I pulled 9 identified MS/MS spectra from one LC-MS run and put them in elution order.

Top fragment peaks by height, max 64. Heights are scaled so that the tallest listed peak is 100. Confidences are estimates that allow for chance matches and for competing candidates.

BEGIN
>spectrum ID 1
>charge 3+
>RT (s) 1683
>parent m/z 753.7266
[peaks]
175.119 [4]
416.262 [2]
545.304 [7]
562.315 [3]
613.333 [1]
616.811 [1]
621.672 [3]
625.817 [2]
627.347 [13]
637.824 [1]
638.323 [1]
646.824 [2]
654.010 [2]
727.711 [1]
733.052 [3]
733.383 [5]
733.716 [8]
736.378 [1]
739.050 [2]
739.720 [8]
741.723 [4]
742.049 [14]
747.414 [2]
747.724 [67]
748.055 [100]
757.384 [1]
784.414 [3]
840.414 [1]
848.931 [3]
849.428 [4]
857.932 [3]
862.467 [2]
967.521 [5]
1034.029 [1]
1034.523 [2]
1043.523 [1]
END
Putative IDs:
#1 YTDRRPFAERPLPDEAVAR | 90%
Bonds covered: 9 of 18 | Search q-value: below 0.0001
Peak annotations:
y1	175.119
y4	416.262
y5	545.304
y7	757.384
y9	967.521
y10²⁺	562.315
y14²⁺	784.414
y15²⁺	862.467
y16³⁺	627.347
b10²⁺	646.824
b14²⁺	857.932
b10-H2O²⁺	637.824
b14-H2O²⁺	848.931
b14-NH3²⁺	849.428
b18-H2O²⁺	1034.029
b18-NH3²⁺	1034.523
p-H2O³⁺	747.724
p-NH3³⁺	748.055
b10-H2O²⁺ isotope	638.323

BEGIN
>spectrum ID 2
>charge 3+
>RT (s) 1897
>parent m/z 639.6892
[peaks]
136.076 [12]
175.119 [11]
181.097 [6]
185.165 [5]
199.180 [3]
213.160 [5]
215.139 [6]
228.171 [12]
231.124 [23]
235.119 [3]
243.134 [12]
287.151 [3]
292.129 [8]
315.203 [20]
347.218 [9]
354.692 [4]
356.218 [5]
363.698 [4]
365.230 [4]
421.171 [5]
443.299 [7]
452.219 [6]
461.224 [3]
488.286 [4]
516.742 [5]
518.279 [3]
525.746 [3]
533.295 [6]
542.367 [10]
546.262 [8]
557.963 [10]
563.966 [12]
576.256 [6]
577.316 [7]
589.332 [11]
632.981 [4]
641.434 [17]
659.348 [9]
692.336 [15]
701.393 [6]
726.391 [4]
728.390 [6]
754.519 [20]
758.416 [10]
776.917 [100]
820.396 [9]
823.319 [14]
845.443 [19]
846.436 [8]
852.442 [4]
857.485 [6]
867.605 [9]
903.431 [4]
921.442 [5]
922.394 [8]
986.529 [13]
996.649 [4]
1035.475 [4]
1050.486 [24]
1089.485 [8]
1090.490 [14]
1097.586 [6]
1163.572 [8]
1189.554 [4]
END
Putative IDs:
#1 VKHPAMRPLADEAAALAR | 90%
Bonds covered: 6 of 17 | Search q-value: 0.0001
Peak annotations:
y1	175.119
y7	701.393
y11	1097.586
y14²⁺	728.390
y15²⁺	776.917
y15³⁺	518.279
y16²⁺	845.443
y16³⁺	563.966
b2	228.171
b3	365.230
b3-H2O	347.218
Apparently also in the isolation window: FRPTVEDEDVHTALER (3+), giving y4 488.286, y5 589.332, y6 726.391, b9 1089.485

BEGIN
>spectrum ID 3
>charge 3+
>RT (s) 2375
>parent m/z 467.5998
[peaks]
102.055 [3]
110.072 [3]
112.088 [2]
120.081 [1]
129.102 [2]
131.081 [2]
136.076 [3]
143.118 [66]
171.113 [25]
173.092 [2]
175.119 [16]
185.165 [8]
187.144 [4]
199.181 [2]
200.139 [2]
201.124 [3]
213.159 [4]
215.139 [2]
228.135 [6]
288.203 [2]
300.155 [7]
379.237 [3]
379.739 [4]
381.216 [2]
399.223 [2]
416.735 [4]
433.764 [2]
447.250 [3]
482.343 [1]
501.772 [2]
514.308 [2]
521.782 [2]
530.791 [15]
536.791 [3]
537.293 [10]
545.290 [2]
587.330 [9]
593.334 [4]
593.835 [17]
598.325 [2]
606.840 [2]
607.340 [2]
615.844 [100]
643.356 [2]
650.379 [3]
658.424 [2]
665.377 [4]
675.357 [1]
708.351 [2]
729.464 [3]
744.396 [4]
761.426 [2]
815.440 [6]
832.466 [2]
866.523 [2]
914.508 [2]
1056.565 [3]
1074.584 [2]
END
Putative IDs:
#1 AVGLEVATELSRR | 99%
Bonds covered: 7 of 12 | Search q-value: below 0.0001
Peak annotations:
y1	175.119
y6	761.426
y6²⁺	381.216
y7	832.466
y7²⁺	416.735
y9²⁺	530.791
y10²⁺	587.330
y11²⁺	615.844
y12²⁺	665.377
b2	171.113
b3	228.135
y4-NH3	514.308
y5-NH3	643.356
y6-NH3	744.396
y7-NH3	815.440
y8-NH3	914.508
y9-H2O²⁺	521.782
y11-H2O²⁺	606.840
a2	143.118
a3	200.139
internal-AT	173.092
internal-LS	201.124
internal-GLE	300.155
internal-VGLE	399.223
immonium E	102.055
immonium R-NH3	112.088
y11-H2O²⁺ isotope	607.340

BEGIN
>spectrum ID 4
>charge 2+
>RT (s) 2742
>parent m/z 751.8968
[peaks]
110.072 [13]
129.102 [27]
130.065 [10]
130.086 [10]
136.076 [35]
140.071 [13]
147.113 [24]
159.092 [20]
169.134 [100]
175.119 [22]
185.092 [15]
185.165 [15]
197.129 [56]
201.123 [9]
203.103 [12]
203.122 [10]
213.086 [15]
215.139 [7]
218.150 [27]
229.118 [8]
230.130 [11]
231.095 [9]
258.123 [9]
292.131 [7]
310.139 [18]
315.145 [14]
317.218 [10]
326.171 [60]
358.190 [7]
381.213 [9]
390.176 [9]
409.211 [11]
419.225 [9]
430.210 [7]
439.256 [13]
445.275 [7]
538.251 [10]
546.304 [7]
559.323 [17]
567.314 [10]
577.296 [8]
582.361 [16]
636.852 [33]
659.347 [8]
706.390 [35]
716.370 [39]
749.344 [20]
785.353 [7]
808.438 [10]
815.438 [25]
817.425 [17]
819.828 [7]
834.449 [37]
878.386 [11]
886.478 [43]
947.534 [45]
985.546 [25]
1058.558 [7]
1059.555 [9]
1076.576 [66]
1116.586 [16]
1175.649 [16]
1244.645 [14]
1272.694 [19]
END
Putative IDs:
#1 ETPVELQFNQVAK | 99%
Bonds covered: 11 of 12 | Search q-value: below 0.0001
Peak annotations:
y1	147.113
y2	218.150
y3	317.218
y4	445.275
y5	559.323
y6	706.390
y7	834.449
y8	947.534
y9	1076.576
y10	1175.649
y11	1272.694
y11²⁺	636.852
b2	231.095
y1-H2O	129.102
y1-NH3	130.086
y2-NH3	201.123
y7-NH3	817.425
y9-H2O	1058.558
y9-NH3	1059.555
b2-H2O	213.086
b3-H2O	310.139
b4-H2O	409.211
b5-H2O	538.251
a2	203.103
internal-PVE	326.171
internal-QFN	390.176
internal-PVEL	439.256
internal-PVELQ	567.314

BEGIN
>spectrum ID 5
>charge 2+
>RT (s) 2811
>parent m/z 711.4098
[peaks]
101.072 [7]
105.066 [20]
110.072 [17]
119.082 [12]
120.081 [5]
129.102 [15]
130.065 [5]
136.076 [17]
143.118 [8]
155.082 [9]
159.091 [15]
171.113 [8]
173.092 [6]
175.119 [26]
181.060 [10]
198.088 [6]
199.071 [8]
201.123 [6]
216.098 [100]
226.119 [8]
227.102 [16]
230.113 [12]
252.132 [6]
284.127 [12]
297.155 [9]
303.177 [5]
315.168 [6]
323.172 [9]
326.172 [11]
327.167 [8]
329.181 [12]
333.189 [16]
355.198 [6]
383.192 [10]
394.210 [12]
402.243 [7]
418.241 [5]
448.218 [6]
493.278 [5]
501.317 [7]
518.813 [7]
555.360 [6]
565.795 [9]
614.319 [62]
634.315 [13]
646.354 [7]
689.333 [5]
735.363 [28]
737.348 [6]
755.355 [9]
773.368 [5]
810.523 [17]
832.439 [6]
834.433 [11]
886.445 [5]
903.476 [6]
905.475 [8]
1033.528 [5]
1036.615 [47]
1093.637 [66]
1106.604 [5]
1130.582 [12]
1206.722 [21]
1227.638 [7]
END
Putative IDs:
#1 SQLGPEVPIVVQR | 99%
Bonds covered: 8 of 12 | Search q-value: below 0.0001
Peak annotations:
y1	175.119
y2	303.177
y3	402.243
y4	501.317
y7	810.523
y9	1036.615
y9²⁺	518.813
y10	1093.637
y11	1206.722
b2	216.098
b3	329.181
b2-H2O	198.088
b2-NH3	199.071
internal-PEV	326.172
internal-GPEV	383.192
immonium Q	101.072

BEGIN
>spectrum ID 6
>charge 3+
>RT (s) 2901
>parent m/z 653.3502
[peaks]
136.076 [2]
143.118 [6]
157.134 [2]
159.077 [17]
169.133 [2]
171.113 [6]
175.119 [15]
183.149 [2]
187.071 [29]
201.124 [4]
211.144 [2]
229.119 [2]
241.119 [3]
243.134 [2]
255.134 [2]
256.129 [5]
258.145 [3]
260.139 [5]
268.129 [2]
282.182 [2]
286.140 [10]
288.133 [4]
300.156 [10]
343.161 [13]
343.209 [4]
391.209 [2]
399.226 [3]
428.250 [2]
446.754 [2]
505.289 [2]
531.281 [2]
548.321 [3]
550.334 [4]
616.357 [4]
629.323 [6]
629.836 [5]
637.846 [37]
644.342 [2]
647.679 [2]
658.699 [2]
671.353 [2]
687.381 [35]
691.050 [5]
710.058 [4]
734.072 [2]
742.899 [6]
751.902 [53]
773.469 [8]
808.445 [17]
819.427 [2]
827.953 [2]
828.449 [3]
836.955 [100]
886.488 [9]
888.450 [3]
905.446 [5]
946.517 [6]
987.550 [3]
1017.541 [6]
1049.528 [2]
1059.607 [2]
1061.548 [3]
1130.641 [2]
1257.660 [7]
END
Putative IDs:
#1 DAVGIEVPVGERGEIYVR | 99%
Bonds covered: 9 of 17 | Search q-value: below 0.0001
Peak annotations:
y1	175.119
y4	550.334
y7²⁺	446.754
y11²⁺	637.846
y12²⁺	687.381
y13²⁺	751.902
y14²⁺	808.445
y15²⁺	836.955
y16²⁺	886.488
b2	187.071
b3	286.140
b4	343.161
y11-NH3	1257.660
y13-H2O²⁺	742.899
y15-H2O²⁺	827.953
y15-NH3²⁺	828.449
b3-H2O	268.129
a2	159.077
a3	258.145
p-NH3³⁺	647.679
internal-AV-CO	143.118
internal-AV	171.113
internal-EV-CO	201.124
internal-EV	229.119
internal-IE	243.134
internal-GIE	300.156
internal-VGIE	399.226
immonium Y	136.076
Apparently also in the isolation window: RAYPKPLAISTEILLDR (3+), giving b3 391.209, b5 616.357, y8 946.517, y9 1059.607, y10 1130.641

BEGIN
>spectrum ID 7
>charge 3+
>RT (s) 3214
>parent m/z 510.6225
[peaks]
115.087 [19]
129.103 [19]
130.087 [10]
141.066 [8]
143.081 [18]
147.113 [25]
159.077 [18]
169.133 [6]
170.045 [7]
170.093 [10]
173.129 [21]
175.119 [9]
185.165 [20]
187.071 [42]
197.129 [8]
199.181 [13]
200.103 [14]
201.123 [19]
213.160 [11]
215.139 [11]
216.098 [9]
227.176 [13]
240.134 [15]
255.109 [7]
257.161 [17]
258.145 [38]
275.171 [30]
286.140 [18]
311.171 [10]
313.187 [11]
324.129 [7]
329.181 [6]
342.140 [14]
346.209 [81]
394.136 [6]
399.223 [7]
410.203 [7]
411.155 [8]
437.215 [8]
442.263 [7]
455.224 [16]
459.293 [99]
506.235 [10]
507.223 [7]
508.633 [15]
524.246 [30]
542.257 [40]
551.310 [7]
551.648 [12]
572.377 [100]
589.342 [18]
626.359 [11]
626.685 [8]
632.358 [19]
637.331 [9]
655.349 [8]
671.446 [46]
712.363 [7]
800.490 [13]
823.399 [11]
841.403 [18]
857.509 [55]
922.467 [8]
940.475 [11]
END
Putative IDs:
#1 GGTGSLSIGEVILAQK | 99%
Bonds covered: 9 of 15 | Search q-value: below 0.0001
Peak annotations:
y1	147.113
y2	275.171
y3	346.209
y4	459.293
y5	572.377
y6	671.446
y7	800.490
y8	857.509
b3	216.098
y1-H2O	129.103
y1-NH3	130.087
y2-H2O	257.161
y2-NH3	258.145
y3-NH3	329.181
y4-NH3	442.263
b4-H2O	255.109
b5-H2O	342.140
b6-H2O	455.224
b7-H2O	542.257
b9-H2O	712.363
b10-H2O	841.403
b11-H2O	940.475
internal-GT-H2O	141.066
internal-GT	159.077
internal-SL-CO	173.129
internal-VI-CO	185.165
internal-GE	187.071
internal-IL-CO	199.181
internal-AQ	200.103
internal-SL	201.123
internal-VI	213.160
internal-IL	227.176
internal-GEV	286.140
internal-LAQ	313.187
internal-IGEV	399.223

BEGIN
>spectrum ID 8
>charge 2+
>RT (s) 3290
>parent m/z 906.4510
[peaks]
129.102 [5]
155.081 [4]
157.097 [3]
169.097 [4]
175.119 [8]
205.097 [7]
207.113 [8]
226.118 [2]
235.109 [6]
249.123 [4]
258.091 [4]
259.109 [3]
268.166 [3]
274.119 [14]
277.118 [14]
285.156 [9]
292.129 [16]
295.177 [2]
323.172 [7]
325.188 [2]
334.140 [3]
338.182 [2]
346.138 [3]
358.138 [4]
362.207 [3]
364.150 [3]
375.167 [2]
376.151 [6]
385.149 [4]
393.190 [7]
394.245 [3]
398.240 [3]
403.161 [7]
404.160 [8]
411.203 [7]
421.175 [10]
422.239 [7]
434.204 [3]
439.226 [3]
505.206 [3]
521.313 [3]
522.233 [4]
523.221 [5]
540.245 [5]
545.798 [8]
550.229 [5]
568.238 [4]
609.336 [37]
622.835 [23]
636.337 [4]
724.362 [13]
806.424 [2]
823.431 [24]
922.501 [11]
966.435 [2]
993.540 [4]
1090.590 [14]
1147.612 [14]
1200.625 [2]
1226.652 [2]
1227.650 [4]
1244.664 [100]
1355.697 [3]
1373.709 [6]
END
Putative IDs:
#1 FGSFEPGPAVVDGLTYR | 99%
Bonds covered: 14 of 16 | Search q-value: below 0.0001
Peak annotations:
y1	175.119
y2	338.182
y3	439.226
y5	609.336
y6	724.362
y7	823.431
y8	922.501
y9	993.540
y10	1090.590
y10²⁺	545.798
y11	1147.612
y12	1244.664
y12²⁺	622.835
y13	1373.709
b2	205.097
b3	292.129
b5	568.238
y12-H2O	1226.652
y13-H2O	1355.697
b3-H2O	274.119
b5-H2O	550.229
a5	540.245
internal-PG	155.081
internal-PA	169.097
internal-SF-CO	207.113
internal-GPA	226.118
internal-SF	235.109
internal-FE-CO	249.123
internal-FE-H2O	259.109
internal-PAV	268.166
internal-FE	277.118
internal-PGPA	323.172
internal-GPAV	325.188
internal-SFE-H2O	346.138
internal-SFE	364.150
internal-PGPAV	422.239

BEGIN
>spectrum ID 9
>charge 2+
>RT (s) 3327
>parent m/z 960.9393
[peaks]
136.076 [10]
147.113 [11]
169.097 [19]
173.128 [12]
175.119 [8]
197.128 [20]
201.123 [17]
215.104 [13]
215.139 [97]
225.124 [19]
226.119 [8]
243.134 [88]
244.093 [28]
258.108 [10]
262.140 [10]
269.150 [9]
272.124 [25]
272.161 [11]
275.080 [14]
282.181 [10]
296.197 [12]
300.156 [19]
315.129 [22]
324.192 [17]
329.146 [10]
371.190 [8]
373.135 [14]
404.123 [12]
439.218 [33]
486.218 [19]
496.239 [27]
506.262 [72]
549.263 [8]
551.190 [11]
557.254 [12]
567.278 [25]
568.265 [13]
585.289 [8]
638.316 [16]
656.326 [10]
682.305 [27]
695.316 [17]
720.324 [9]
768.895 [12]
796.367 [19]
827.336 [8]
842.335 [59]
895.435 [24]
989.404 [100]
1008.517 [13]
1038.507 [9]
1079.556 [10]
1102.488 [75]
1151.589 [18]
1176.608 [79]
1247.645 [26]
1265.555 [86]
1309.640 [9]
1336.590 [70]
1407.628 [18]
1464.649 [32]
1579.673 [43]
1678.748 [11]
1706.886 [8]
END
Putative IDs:
#1 ELVDGAAYLFC[Carbamidomethyl]NEYEK | 99%
Bonds covered: 13 of 15 | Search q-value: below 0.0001
Peak annotations:
y1	147.113
y3	439.218
y4	568.265
y5	682.305
y6	842.335
y7	989.404
y8	1102.488
y9	1265.555
y10	1336.590
y11	1407.628
y12	1464.649
y13	1579.673
y14	1678.748
b2	243.134
b6	585.289
b7	656.326
y11-H2O²⁺	695.316
b2-H2O	225.124
b3-H2O	324.192
b5-H2O	496.239
b6-H2O	567.278
b7-H2O	638.316
a2	215.139
internal-VD	215.104
internal-NE	244.093
internal-VDG	272.124
internal-C[Carbamidomethyl]N	275.080
internal-DGAA	315.129
internal-C[Carbamidomethyl]NE	404.123
internal-FC[Carbamidomethyl]NE	551.190
immonium Y	136.076

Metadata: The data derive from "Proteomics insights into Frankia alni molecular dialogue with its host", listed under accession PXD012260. The sample material stems from Frankia alni ACN14a. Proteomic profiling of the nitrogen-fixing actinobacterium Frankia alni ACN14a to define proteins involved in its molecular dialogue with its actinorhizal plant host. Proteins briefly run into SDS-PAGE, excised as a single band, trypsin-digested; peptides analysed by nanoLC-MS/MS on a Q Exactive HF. The sample: strain: ACN14a. For digestion, trypsin was used.